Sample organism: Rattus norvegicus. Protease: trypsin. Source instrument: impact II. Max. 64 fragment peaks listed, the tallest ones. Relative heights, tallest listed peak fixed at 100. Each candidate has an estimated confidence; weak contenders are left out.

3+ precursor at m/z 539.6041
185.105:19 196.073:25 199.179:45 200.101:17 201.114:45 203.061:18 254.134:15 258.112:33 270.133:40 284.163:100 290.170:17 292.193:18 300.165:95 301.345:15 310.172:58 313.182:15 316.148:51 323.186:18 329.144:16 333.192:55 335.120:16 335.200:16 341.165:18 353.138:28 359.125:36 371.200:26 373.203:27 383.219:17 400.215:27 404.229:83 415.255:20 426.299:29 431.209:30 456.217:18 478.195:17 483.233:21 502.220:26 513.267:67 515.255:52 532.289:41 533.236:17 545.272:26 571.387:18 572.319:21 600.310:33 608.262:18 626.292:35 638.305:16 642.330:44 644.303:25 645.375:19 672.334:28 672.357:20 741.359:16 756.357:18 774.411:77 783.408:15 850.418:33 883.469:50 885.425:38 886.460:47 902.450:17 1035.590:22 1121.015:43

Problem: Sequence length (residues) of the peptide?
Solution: Number of residues: 14.

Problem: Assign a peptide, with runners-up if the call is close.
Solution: DSLWAAAQELQAWK [0.99]

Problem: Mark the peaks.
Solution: 316.148 = b3, 323.186 = y5^2, 329.144 = internal AQE, 333.192 = y2, 404.229 = y3, 502.220 = b4, 515.255 = y4-NH3, 532.289 = y4, 626.292 = b6-H2O, 642.330 = y11-H2O^2, 644.303 = b6, 645.375 = y5, 774.411 = y6

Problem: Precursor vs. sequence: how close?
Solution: Calculation gives m/z 539.6071, hence an error of -5.6 ppm.